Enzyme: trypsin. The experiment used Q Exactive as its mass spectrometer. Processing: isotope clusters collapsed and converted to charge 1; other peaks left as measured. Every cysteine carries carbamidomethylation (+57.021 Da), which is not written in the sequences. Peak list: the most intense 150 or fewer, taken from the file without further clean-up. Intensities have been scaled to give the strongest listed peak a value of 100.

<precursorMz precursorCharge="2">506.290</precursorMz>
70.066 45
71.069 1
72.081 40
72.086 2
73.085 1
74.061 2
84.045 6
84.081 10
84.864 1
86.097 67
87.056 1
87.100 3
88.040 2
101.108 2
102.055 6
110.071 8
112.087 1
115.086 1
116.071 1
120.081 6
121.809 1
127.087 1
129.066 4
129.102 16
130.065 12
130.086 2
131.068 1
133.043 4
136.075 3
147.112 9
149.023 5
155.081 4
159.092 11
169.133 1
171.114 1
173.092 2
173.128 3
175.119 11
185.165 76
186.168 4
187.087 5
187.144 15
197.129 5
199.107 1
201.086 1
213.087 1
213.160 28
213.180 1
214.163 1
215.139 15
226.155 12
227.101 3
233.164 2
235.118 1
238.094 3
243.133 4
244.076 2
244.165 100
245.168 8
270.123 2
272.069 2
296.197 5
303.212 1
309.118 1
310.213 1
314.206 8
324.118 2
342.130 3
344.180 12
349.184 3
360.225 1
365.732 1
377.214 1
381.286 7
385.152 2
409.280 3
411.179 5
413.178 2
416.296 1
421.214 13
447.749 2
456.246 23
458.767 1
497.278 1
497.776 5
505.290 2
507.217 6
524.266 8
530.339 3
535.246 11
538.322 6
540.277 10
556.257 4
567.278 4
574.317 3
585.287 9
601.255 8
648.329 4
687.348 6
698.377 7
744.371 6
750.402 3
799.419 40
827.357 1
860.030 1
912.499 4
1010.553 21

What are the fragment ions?
244.17 is y2; 185.17 is a2; 86.10 is L/I immonium; 70.07 is P immonium; 72.08 is V immonium; 799.42 is y7; 213.16 is b2; 456.25 is y4; 129.10 is y1-H2O; 187.14 is internal-LT-CO; 215.14 is internal-LT; 226.16 is y2-H2O; 344.18 is internal-TIE; 84.08 is K-NH3 immonium; 147.11 is y1; 585.29 is y5; 314.21 is b3; 245.17 is y2 M+1; 698.38 is y6; 84.05 is E-H2O immonium; 102.06 is E immonium; 538.32 is b5-H2O; 296.20 is b3-H2O; 497.78 is parent-NH3^2; 197.13 is internal-LT-H2O; 186.17 is a2 M+1; 243.13 is internal-IE; 567.28 is y5-H2O; 912.50 is y8; 409.28 is b4-H2O; 87.10 is L/I immonium M+1; 227.10 is internal-EP; 750.40 is b7-H2O; 342.13 is internal-EPD; 324.12 is internal-EPD-H2O; 101.11 is K immonium; 130.09 is y1-NH3; 447.75 is y8-H2O^2; 74.06 is T immonium; 88.04 is D immonium; 73.09 is V immonium M+1; 497.28 is parent-H2O^2; 213.09 is internal-PD; 71.07 is P immonium M+1; 214.16 is b2 M+1; 199.11 is internal-EP-CO

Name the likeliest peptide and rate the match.
VLTIEPDPK (99%)

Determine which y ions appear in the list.
y1, y2, y4, y5, y6, y7 and y8.

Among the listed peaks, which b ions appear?
b2 and b3.

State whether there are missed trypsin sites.
None.

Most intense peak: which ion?
Assignment for m/z 244.165: y2, i.e. the last 2 residues (PK), charge 1+.